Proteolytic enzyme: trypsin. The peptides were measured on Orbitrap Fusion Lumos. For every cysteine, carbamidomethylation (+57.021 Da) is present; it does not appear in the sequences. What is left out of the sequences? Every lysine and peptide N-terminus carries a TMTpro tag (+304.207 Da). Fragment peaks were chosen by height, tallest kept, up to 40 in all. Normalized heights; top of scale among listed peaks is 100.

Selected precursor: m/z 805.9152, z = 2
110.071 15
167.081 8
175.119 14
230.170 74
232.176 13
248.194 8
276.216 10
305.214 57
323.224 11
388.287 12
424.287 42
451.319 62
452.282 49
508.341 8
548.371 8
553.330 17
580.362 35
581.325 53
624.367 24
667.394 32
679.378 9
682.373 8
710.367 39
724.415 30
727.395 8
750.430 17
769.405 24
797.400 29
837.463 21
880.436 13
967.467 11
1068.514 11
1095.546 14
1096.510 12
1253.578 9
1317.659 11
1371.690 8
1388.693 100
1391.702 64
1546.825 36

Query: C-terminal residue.
Lysine [K].

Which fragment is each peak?
305.21 -> intact tag; 424.29 -> a1; 451.32 -> y1; 452.28 -> b1; 553.33 -> a2; 580.36 -> y2; 581.33 -> b2; 667.39 -> y3; 682.37 -> a3; 710.37 -> b3; 750.43 -> y4-CH4SO; 769.41 -> a4; 797.40 -> b4; 837.46 -> y5-CH4SO; 880.44 -> b5-CH4SO; 967.47 -> b6-CH4SO; 1095.55 -> y7-CH4SO; 1096.51 -> b7-CH4SO

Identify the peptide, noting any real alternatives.
FEESM(ox)SEK
Match confidence: 99%

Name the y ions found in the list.
y1, y2 and y3.

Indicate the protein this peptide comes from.
Golgi apparatus protein 1 (Glg1, Q61543), residues 339 to 346.

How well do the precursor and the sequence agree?
Theoretical m/z = 805.9150, thus error = +0.2 ppm.